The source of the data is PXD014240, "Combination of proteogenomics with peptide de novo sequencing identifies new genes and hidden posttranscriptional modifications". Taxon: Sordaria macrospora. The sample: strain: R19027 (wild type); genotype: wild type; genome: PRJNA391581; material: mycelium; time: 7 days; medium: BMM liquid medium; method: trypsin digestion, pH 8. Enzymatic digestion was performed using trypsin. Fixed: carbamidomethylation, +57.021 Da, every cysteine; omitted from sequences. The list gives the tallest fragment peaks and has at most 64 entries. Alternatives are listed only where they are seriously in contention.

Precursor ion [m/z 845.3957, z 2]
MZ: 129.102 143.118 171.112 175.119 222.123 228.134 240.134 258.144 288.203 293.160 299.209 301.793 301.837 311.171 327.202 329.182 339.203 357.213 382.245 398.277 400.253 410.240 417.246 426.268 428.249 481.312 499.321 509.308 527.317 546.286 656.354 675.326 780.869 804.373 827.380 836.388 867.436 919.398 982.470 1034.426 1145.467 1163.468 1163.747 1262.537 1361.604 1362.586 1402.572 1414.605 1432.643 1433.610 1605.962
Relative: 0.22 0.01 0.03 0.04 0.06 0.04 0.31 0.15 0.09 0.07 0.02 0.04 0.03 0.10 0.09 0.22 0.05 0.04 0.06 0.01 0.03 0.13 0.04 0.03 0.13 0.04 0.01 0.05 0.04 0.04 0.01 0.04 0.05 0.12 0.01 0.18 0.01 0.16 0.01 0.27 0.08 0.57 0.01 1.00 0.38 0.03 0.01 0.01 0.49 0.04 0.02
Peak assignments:
175.119: y1
288.203: y2
417.246: y3
546.286: y4
675.326: y5
804.373: y6
919.398: y7
1034.426: y8
1163.468: y9
1262.537: y10
1361.604: y11
1432.643: y12
780.869: y13 2+
258.144: b2
329.182: b3
428.249: b4
527.317: b5
656.354: b6
1402.572: b12
1145.467: y9-H2O
240.134: b2-H2O
311.171: b3-H2O
410.240: b4-H2O
509.308: b5-H2O
400.253: a4
499.321: a5
836.388: precursor-H2O 2+
143.118: internal AV-CO
171.112: internal AV
299.209: internal KAV
398.277: internal KAVV
Top candidate: EKAVVEDDEEEELR, 99%
Elemental formula: C69H112N18O31; Error: +1.6 ppm; Bonds covered: 13 of 13; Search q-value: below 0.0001; From protein: Vacuolar-sorting protein SNF7 (SMACR_03977, A0A8S9A368); Location: 205-218; Protein's organism: Sordaria macrospora; Measured neutral mass: 1688.777 Da